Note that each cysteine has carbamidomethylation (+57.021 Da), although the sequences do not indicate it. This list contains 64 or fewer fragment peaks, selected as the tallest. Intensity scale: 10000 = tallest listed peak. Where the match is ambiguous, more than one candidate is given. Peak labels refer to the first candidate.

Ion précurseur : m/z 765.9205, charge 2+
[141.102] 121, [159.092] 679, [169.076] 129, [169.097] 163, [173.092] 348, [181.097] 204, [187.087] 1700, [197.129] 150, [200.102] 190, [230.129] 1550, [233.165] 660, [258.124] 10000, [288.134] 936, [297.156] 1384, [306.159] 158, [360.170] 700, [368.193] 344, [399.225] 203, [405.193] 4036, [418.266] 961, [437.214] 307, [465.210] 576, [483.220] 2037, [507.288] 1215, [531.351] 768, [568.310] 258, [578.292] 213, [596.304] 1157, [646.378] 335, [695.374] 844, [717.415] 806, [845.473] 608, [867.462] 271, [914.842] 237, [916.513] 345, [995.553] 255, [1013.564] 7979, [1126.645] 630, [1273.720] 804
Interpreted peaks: y4 at 418.27, y5 at 531.35, y6 at 646.38, y7 at 717.42, y8 at 845.47, y9 at 916.51, y10 at 1013.56, y10++ at 507.29, y11 at 1126.65, y12 at 1273.72, b2 at 258.12, b3 at 405.19, y10-H2O at 995.55, a2 at 230.13, int. PA-CO at 141.10, int. PA at 169.10, int. AT at 173.09, int. AQ at 200.10, int. PAQ at 297.16, int. PAQA at 368.19, int. ADIV at 399.23, int. PAQAD at 483.22, int. PAQADI at 596.30, immonium W at 159.09
Leading candidate: AWFLPAQADIVATK
ID confidence: 0.99
Modifications: none
Monoisotopic mass: 1529.8242 Da
Error: +1.5 ppm
Intensity explained: 83%
Protein match: Amino acid transporter heavy chain SLC3A2 (Slc3a2, P10852)
Precursor neutral mass: 1529.826 Da
Order not shown by the fragments: A1-W2, V11-K14

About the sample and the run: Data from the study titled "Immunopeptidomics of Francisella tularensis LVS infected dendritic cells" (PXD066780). There was no protease digestion in this experiment. Spectra from Q Exactive.